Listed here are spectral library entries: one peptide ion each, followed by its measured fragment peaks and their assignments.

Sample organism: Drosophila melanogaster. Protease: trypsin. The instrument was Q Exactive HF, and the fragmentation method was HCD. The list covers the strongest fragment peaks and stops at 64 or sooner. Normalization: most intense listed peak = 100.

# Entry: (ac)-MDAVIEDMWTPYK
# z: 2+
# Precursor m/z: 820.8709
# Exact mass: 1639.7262
Peak m/z,abundance,assignment
101.071,16.6,
102.055,7.9,E immonium
104.053,7.5,M immonium
110.071,30.9,
119.672,4.2,
120.081,46.9,
129.065,4.2,
129.102,49.8,y1-18
130.086,6.4,y1-17
136.076,29.6,Y immonium
146.063,7.5,a1
147.113,19.7,y1
159.076,4.6,internal-DA-28
159.092,4.0,W immonium
167.055,18.5,
169.096,4.7,
171.075,4.1,
173.128,3.8,
174.058,22.0,b1
175.119,14.1,
183.113,3.9,
185.092,4.2,
185.165,3.9,
187.070,5.5,internal-DA
187.144,4.2,
200.139,11.8,
211.145,4.6,
215.140,3.9,
223.153,4.1,
226.119,4.3,
226.155,4.2,
232.139,4.2,
233.127,12.5,internal-PY-28
261.123,8.2,internal-PY
283.142,5.1,
286.138,5.6,internal-DAV
289.084,79.4,b2
299.062,44.7,
300.061,22.4,
301.059,5.4,
301.115,4.8,
310.175,19.6,y2
332.127,26.3,a3
359.027,21.9,
360.026,5.2,
360.121,100.0,b3
361.025,6.7,
407.228,61.2,y3
415.037,5.4,
459.189,34.7,b4
459.244,4.4,
478.666,4.3,
508.275,33.9,y4
571.319,20.3,
572.269,5.7,b5
940.432,7.2,
1069.447,6.9,
1182.535,15.0,
$$$$
ID confidence: 99%

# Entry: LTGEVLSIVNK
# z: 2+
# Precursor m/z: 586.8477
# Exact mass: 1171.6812
Peak m/z,abundance,assignment
102.055,8.9,E immonium
104.053,7.8,
110.072,6.0,
120.081,28.9,
125.108,13.7,
129.102,53.9,y1-18
130.086,12.4,y1-17
136.076,17.6,
142.123,46.8,
147.113,23.7,y1
152.107,26.4,
159.077,21.7,internal-TG
169.134,18.2,
173.129,9.2,internal-LS-28
174.160,8.4,
175.119,7.3,
185.165,6.5,internal-VL-28
187.072,15.8,internal-GE
187.144,100.0,a2
197.129,17.9,b2-18
199.181,9.6,
201.123,18.3,internal-LS
213.160,8.4,internal-VL
214.118,7.0,internal-VN
215.139,54.2,b2
226.119,11.3,
229.117,6.5,internal-EV
244.129,13.5,y2-17
247.144,6.0,
254.150,23.3,b3-18
261.156,58.3,y2
267.116,12.1,
282.182,6.5,internal-VLS-18
286.140,23.3,internal-GEV
288.119,31.8,internal-TGE
296.197,12.7,internal-LSI-18
300.191,11.0,internal-VLS
314.207,7.3,internal-LSI
343.199,6.0,y3-17
360.224,46.9,y3
369.176,10.4,
373.211,8.3,a4
387.187,15.5,internal-TGEV
395.265,7.0,
399.221,6.2,internal-GEVL
401.203,12.1,b4
413.277,7.6,internal-VLSI
468.244,22.4,
470.229,6.6,
473.310,16.7,y4
486.255,9.1,
500.272,6.8,b5
515.296,25.8,
560.341,47.5,y5
569.289,9.9,
581.330,10.7,
599.338,6.2,
673.424,49.0,y6
682.376,6.2,b7-18
715.436,6.5,
772.493,32.5,y7
901.536,6.4,y8
958.557,54.4,y9
1059.607,20.3,y10
$$$$
ID confidence: 99%

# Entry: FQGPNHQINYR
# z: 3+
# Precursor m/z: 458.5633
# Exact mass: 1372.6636
Peak m/z,abundance,assignment
101.071,18.4,Q immonium
102.055,6.8,
103.055,6.3,
110.072,47.9,H immonium
115.087,4.6,
116.071,4.6,
120.081,100.0,F immonium
127.087,8.3,
129.102,82.3,
130.087,10.4,
136.076,36.9,Y immonium
140.053,8.8,
141.066,4.8,
143.118,6.9,
147.113,10.7,
158.093,6.9,y1-17
159.113,5.1,
165.102,22.5,
173.129,9.6,
175.119,38.0,y1
183.113,14.4,
200.140,4.7,
201.124,4.6,
204.134,4.9,
228.135,4.8,
229.129,4.8,
235.107,5.9,
255.146,5.0,
258.624,4.9,
266.125,5.7,
272.171,5.4,
274.154,5.3,
302.664,4.8,
304.162,47.9,
338.181,6.2,y2
406.149,6.5,
409.219,6.9,
415.715,6.0,y6^2
416.218,6.2,y6^2 isotope
423.181,4.6,
431.548,15.1,
434.228,7.2,
452.226,9.8,y3
473.244,6.5,
495.248,5.9,
500.224,4.7,
516.240,32.0,
534.211,7.6,
535.214,9.7,
537.277,4.8,
549.777,7.8,y9^2
560.279,10.8,
561.298,15.0,
565.310,14.7,y4
605.302,8.8,
605.811,4.6,
636.336,4.6,
675.371,6.1,
693.369,16.4,y5
700.341,6.1,
730.383,10.1,
732.385,4.6,
830.429,8.5,y6
944.464,4.7,y7
$$$$
ID confidence: 99%

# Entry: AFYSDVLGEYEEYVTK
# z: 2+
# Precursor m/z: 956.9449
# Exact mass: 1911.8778
Peak m/z,abundance,assignment
101.071,16.7,
102.055,7.1,E immonium
110.072,12.5,
120.081,65.0,F immonium
129.066,6.5,
129.102,29.2,y1-18
130.086,7.6,y1-17
136.076,100.0,Y immonium
147.113,14.6,y1
159.077,4.8,internal-GE-28
175.087,5.0,
175.119,7.9,
185.165,11.2,
187.072,5.2,internal-GE
187.107,5.9,
191.118,34.7,a2
200.139,5.1,
201.124,5.5,internal-VT
212.103,9.1,
219.113,38.3,b2
228.134,10.2,
240.098,9.6,
244.166,10.1,
248.161,20.0,y2
251.102,8.4,internal-YS
258.108,6.2,
265.118,5.1,internal-EY-28
273.160,4.9,
283.143,11.6,internal-FY-28
293.113,14.8,internal-EY
302.137,8.2,internal-SDV
303.177,7.0,
306.161,7.9,
311.139,7.9,internal-FY
334.155,11.9,
337.154,5.8,
341.217,5.1,
347.229,9.6,y3
348.119,9.8,internal-YSD-18
350.135,5.3,internal-GEY
366.130,21.8,internal-YSD
382.177,9.6,b3
422.154,10.8,internal-EYE
480.281,6.1,
510.293,16.0,y4
520.240,5.3,
548.214,4.9,
566.219,7.2,b5-18
584.231,9.1,b5
585.222,5.2,internal-YEEY
608.217,6.8,
639.344,9.0,
655.304,5.2,
683.296,6.3,
730.383,7.0,
768.379,7.3,y6
771.273,6.6,
931.437,10.5,y7
999.491,11.2,
1117.505,38.5,y9
1230.592,23.4,y10
1329.667,6.1,y11
1444.701,6.5,
1531.721,7.3,y13
$$$$
ID confidence: 99%

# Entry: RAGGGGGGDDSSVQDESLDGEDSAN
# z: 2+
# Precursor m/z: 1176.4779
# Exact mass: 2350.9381
Peak m/z,abundance,assignment
119.661,4.6,
133.061,25.5,y1
138.055,11.9,
170.093,12.4,
185.055,5.4,internal-DS-18
187.072,14.6,y2-17
201.123,5.2,internal-SL
203.067,3.6,internal-DS
204.099,11.2,y2
228.148,4.2,b2
244.092,3.7,internal-QD
245.077,6.6,internal-DE
256.092,15.9,
274.104,7.2,y3-17
302.099,19.7,internal-DGE
303.176,4.2,
314.097,4.0,
353.111,3.9,
371.118,5.8,
374.215,4.0,
399.215,4.0,b5
406.156,5.9,y4
417.125,14.8,internal-DGED
427.185,3.9,
442.157,6.3,
456.226,4.3,b6
471.243,14.3,
478.675,5.3,
486.148,5.7,
504.157,5.9,
557.182,12.7,
592.220,5.0,y6
599.229,4.1,
617.240,4.0,
670.266,5.3,
685.298,20.3,b9
686.309,5.8,
688.272,4.1,
718.323,4.1,
800.329,39.5,b10
887.352,15.8,b11
941.490,5.5,
942.472,5.5,
956.370,5.0,b12-18
974.379,16.4,b12
1045.460,26.9,a13
1059.482,12.8,
1073.468,51.0,b13
1173.503,12.2,
1186.566,100.0,
1201.517,41.5,b14
1316.542,26.0,b15
1317.520,12.5,
1445.562,20.0,b16
1532.585,5.0,
1533.591,7.1,
1645.677,13.9,b18
1646.660,14.1,
1760.692,12.4,
$$$$
ID confidence: 99%